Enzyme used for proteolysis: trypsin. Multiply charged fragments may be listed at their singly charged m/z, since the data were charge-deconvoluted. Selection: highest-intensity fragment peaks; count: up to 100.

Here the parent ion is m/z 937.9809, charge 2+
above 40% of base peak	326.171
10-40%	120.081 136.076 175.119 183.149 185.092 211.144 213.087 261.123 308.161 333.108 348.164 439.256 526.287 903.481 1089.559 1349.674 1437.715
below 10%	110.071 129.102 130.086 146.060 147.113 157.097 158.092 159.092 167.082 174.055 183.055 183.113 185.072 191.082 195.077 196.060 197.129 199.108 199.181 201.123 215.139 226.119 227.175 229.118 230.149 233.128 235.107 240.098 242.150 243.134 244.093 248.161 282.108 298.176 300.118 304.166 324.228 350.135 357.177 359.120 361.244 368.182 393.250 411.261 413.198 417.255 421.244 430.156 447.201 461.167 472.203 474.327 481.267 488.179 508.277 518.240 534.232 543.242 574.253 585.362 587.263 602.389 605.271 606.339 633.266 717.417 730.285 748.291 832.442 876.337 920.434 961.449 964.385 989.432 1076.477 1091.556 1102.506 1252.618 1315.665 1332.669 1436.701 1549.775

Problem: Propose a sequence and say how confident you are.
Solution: DPLLSPYWADDQLLTK (0.99)

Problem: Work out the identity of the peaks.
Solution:
129.102: y1-H2O
130.086: y1-NH3
136.076: imm Y
147.113: y1
159.092: imm W
183.113: int LS-H2O
183.149: int PL-CO
185.092: a2
195.077: b2-H2O
197.129: int LT-H2O
199.181: int LL-CO
201.123: int LS
211.144: int PL
213.087: b2
215.139: int LT
227.175: int LL
230.149: y2-H2O
233.128: int PY-CO
242.150: int QL
244.093: int DQ
248.161: y2
261.123: int PY
298.176: a3
308.161: b3-H2O
324.228: int PLL
326.171: b3
357.177: int DQL
359.120: int DDQ
361.244: y3
411.261: a4
421.244: b4-H2O
430.156: int ADDQ
439.256: b4
447.201: int PYW
472.203: int DDQL
474.327: y4
488.179: int WADD
508.277: b5-H2O
518.240: int PYWA
526.287: b5
534.232: int SPYW
585.362: y5-NH3
602.389: y5
633.266: int PYWAD
717.417: y6
748.291: int PYWADD
832.442: y7
903.481: y8
1089.559: y9
1252.618: y10
1349.674: y11
1436.701: y12

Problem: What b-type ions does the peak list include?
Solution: b2, b3, b4 and b5.

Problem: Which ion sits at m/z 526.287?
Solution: That's b5 at m/z 526.287, in other words the first 5 residues (DPLLS), charge 1+.

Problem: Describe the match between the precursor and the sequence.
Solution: The calculated m/z equals 937.9804; accordingly, the error equals +0.6 ppm.

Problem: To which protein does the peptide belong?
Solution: Hormone-sensitive lipase (LOC118267994, A0A9R0D2S0, Spodoptera frugiperda), residues 731 to 746 (not unique: other genes encoding it, 1).